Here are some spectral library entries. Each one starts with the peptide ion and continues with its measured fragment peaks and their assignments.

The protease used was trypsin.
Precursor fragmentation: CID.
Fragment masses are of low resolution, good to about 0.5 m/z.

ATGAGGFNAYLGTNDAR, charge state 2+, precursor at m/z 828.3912
544.3	200	b7-H2O
633.2	999	y6
634.2	260	y6 isotope
659.4	119	b8-NH3
669.9	116	?
677.7	112	?
714.1	176	y14++
716.5	120	?
729.4	292	b9-H2O or y7-NH3
730.4	279	?
733.7	120	?
742.6	401	y15++
743.6	100	?
746.5	687	y7
747.4	369	?
748.6	165	?
785.3	104	?
793.5	148	?
810.3	201	?
811.2	578	?
812.0	167	?
819.6	455	p-H2O++
892.6	205	b10-H2O or y8-NH3
894.4	96	?
909.5	499	y8
910.5	506	b10
911.4	94	b10 isotope
980.6	387	y9
981.7	256	y9 isotope
988.7	100	?
1005.5	321	b11-H2O
1006.6	317	?
1023.6	194	b11
1080.7	132	b12
1094.7	421	y10
1095.8	405	?
1241.8	175	y11
1299.8	154	?
1355.6	131	y13
1356.9	188	?
Confidence in the match: high, 99%

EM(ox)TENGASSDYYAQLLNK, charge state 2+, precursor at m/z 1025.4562
487.3	376	y4
489.4	140	b4-H2O
507.3	269	b4
598.9	170	y10-H2O++
643.2	204	?
660.3	250	b6-H2O
686.5	263	y6
696.0	194	?
714.3	193	?
731.5	256	?
811.2	170	?
849.6	319	y7
887.5	156	y16++
923.5	168	b9
960.6	138	?
995.7	146	?
999.3	159	?
1002.4	231	?
1007.7	976	?
1008.9	139	?
1010.5	171	?
1012.5	225	y8
1059.4	146	?
1127.7	399	y9
1148.8	146	?
1173.1	158	?
1214.6	558	y10
1215.8	243	y10 isotope
1301.8	999	y11
1302.8	354	y11 isotope
1346.6	195	b12-H2O
1364.7	146	?
1372.7	182	y12
1373.9	200	?
1418.7	175	?
1429.8	469	y13
1529.7	189	?
1543.9	256	y14
1545.1	165	?
1772.8	162	b16-NH3
Confidence in the match: high, 99%

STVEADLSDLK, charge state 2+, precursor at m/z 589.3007
189.1	92	b2
229.1	95	?
260.2	92	y2
270.1	275	b3-H2O
375.2	180	y3
399.3	119	b4-H2O
417.3	177	b4
452.2	74	?
459.2	78	?
462.1	282	?
470.3	150	b5-H2O
488.2	207	b5
489.0	440	?
495.4	999	y9++
541.0	95	?
544.2	90	?
545.2	97	?
546.1	121	y10++
554.4	72	?
557.3	79	y5-H2O
558.2	83	?
559.2	75	?
567.1	121	?
570.7	214	?
571.5	574	?
572.3	75	?
575.3	212	y5
580.2	905	p-H2O++
580.9	465	?
690.3	649	y6
691.4	141	y6 isotope
698.4	72	b7-H2O
716.6	133	?
761.4	829	y7
762.4	71	y7 isotope
803.4	123	b8
890.5	993	y8
891.6	229	y8 isotope
989.5	590	y9
990.6	256	y9 isotope
Confidence in the match: high, 99%